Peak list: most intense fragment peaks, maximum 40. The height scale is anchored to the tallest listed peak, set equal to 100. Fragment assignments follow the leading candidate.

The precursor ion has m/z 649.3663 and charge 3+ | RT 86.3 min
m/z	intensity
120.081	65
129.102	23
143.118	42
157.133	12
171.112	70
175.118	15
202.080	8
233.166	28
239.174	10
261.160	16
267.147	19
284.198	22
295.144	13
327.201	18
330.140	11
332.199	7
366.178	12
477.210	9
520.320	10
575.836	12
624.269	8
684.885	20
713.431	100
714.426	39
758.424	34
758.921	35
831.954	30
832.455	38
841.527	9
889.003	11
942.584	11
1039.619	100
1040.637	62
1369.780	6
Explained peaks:
y1: 175.118
y6: 713.431
y7: 841.527
y8: 942.584
y9: 1039.619
y9++: 520.320
y12++: 684.885
y13++: 758.424
y14++: 831.954
b2: 171.112
b3: 284.198
y10-NH3++: 575.836
a2: 143.118
IF-CO internal: 233.166
IF internal: 261.160
FF internal: 295.144
PTK internal: 327.201
SNQ internal: 330.140
AIF internal: 332.199
FSNQ internal: 477.210
immonium F: 120.081
y13++ iso1: 758.921
y14++ iso1: 832.455
Top hit: VAIFFSNQPTKPSLQLR
ID confidence: 99%
PTMs: none | Elemental formula: C90H144N24O24 | Precursor mass error: -0.7 ppm | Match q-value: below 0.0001 | Neutral mass: 1945.077 Da

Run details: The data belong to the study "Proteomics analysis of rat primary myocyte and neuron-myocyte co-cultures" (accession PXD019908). Species sampled: Rattus norvegicus. Proteins were digested with trypsin. The instrument was Q Exactive.